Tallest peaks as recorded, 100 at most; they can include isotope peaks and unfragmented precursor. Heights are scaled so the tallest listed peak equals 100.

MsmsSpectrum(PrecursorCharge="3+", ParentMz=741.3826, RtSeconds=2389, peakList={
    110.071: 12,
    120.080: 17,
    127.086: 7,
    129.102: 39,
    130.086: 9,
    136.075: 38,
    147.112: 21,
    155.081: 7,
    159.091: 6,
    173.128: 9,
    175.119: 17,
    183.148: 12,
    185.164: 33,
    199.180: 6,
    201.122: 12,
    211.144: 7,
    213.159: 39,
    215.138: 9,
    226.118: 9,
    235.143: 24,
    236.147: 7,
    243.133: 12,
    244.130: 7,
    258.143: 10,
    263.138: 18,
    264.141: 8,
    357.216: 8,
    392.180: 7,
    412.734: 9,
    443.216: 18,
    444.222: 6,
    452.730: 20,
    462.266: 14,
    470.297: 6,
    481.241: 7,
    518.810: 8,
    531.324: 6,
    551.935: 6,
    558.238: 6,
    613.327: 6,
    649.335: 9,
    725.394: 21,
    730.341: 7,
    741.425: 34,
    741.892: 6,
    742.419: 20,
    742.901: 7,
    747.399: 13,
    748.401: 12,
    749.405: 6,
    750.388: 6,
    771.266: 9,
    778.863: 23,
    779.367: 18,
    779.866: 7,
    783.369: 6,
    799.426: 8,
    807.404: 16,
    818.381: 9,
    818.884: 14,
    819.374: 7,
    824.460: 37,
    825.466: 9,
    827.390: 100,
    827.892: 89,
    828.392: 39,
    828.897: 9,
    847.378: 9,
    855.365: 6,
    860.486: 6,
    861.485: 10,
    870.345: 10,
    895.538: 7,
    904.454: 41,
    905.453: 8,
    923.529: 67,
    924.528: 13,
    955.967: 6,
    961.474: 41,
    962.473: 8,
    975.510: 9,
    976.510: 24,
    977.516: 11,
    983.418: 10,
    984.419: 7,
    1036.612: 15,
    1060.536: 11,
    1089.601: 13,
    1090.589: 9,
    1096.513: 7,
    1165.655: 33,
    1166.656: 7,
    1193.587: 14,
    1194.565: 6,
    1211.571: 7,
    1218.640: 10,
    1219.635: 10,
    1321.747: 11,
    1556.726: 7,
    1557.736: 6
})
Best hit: VLVSGLPPSGSWQDLKDHMR
How sure: 99%
Modified residues: none; Chemical formula: C98H156N28O29S; Calculated mass: 2221.1314 Da; Bonds covered: 9 of 19; From protein: Serine/arginine-rich splicing factor 9 (SRSF9, Q13242); Protein's organism: Homo sapiens
Peak annotations: 175.119 -> y1 | 443.216 -> y3 | 558.238 -> y4 | 799.426 -> y6 | 730.341 -> y12++ | 1556.726 -> y13 | 778.863 -> y13++ | 827.390 -> y14++ | 955.967 -> y17++ | 213.159 -> b2 | 1211.571 -> y9-NH3 | 818.381 -> y14-H2O++ | 818.884 -> y14-NH3++ | 185.164 -> a2 | 226.118 -> internal VSG-H2O | 244.130 -> internal VSG | 258.143 -> internal SGL | 110.071 -> imm(H) | 159.091 -> imm(W) | 444.222 -> y3 iso1 | 779.367 -> y13++ iso1 | 779.866 -> y13++ iso2 | 827.892 -> y14++ iso1 | 828.392 -> y14++ iso2 | 828.897 -> y14++ iso3 | 1557.736 -> y13 iso1

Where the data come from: The sample under study is from Homo sapiens. Sample details: strain: A549; material: cell lysate immunoprecipitate; genotype: FGFR3 overexpression; extract: anti-FLAG immunoprecipitation. Peptides were generated by digestion with trypsin. Instrument and fragmentation method: Orbitrap Exploris 480, HCD.